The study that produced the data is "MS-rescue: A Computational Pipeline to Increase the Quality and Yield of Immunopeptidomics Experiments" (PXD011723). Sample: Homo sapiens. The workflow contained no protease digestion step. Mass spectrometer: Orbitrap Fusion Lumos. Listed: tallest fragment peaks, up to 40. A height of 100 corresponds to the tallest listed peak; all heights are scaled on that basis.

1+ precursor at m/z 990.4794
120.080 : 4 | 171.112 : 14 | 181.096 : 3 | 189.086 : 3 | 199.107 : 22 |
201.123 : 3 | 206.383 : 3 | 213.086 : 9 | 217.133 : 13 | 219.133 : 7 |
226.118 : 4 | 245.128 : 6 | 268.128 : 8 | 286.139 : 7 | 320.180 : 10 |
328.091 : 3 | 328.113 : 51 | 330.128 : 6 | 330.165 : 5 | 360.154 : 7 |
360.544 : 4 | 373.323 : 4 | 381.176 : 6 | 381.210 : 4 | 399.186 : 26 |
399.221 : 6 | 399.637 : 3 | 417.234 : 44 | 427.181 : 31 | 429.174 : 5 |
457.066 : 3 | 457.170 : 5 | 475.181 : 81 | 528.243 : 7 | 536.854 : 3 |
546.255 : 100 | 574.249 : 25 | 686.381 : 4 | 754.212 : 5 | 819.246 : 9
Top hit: FPDDVPTSL [secure]
PTMs: none
Elemental formula: C45H67N9O16
Calculated monoisotopic mass: 989.4706 Da
Explained intensity: 74%
From protein: KAT8 regulatory NSL complex subunit 1 (KANSL1, Q7Z3B3)
Observed mass: 989.472 Da
Stretches of unproven order: F1-P2, S8-L9
Matched peaks:
mz,ion
120.080,Imm-F
201.123,y2-H2O
217.133,a2
219.133,y2
245.128,b2
268.128,internal-PTS-H2O
286.139,internal-PTS
320.180,y3
328.113,internal-PDD
330.128,internal-DDV
360.154,b3
399.221,y4-H2O
417.234,y4
427.181,internal-PDDV
457.170,b4-H2O
475.181,b4
546.255,a5
574.249,b5